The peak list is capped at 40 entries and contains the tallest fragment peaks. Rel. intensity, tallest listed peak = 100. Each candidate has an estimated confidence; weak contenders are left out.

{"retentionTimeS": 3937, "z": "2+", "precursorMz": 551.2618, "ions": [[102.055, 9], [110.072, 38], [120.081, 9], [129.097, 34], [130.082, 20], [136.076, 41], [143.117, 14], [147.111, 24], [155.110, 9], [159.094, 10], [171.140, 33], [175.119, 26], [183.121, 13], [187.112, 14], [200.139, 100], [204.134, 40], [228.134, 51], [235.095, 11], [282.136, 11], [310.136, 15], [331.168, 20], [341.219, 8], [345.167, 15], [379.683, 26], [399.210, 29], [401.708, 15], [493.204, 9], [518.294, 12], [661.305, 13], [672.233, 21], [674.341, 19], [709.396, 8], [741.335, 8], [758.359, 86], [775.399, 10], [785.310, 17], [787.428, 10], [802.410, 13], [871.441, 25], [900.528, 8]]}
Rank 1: N[Deamidated]GHC[Methylthio]VNLIGK
Estimated confidence: 35%
Close rivals: NGHC[Methylthio]VN[Deamidated]LIGK, 10%
The peaks do not settle the modification site.
Peak annotations, taking the likeliest candidate:
110.072: immonium H
147.111: y1
204.134: y2
672.233: b6
775.399: y7-NH3
785.310: b7

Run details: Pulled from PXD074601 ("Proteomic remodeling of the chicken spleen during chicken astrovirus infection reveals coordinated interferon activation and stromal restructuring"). In terms of species, the sample is from Gallus gallus. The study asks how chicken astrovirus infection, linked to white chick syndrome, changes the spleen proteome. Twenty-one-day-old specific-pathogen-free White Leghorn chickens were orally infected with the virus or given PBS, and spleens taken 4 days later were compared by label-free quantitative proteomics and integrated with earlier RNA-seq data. Experimental condition: strain: specific-pathogen-free White Leghorn; material: spleen; time: 4 days post-infection. Enzyme used for proteolysis: trypsin. MS instrument: Q Exactive.